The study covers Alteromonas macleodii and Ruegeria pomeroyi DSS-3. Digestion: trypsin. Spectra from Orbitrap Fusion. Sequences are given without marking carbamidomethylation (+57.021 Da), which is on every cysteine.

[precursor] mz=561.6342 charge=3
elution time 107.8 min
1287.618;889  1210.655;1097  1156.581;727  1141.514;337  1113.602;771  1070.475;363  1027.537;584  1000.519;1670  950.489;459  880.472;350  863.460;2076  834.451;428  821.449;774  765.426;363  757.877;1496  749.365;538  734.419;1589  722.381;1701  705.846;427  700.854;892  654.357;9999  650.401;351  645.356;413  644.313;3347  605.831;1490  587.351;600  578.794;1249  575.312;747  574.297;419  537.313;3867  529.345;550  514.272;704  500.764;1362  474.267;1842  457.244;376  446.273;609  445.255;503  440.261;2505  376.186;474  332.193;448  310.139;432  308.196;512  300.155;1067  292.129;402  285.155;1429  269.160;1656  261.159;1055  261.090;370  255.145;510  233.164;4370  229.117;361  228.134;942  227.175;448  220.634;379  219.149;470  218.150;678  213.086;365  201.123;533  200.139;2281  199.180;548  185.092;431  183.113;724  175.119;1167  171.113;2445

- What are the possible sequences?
    LFDPPLHEFLPTTR (confidence 99%)

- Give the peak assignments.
  175.12: y1
185.09: DP-CO internal
213.09: DP internal
233.16: a2
261.16: b2
300.16: PTT internal
308.20: PPL internal
310.14: DPP internal
376.19: b3
445.26: PPLH internal
457.24: y4-NH3
474.27: y4
500.76: y8²⁺
574.30: PPLHE internal
587.35: y5
605.83: y10²⁺
645.36: y11-H2O²⁺
654.36: y11²⁺
734.42: y6
863.46: y7
1000.52: y8
1113.60: y9
1210.66: y10
Probably mixed in: ILGQFNLEDIPPAPR/3 at m/z 560.64, with b2 227.18, y4 440.26, y5 537.31, y6 650.40, y7 765.43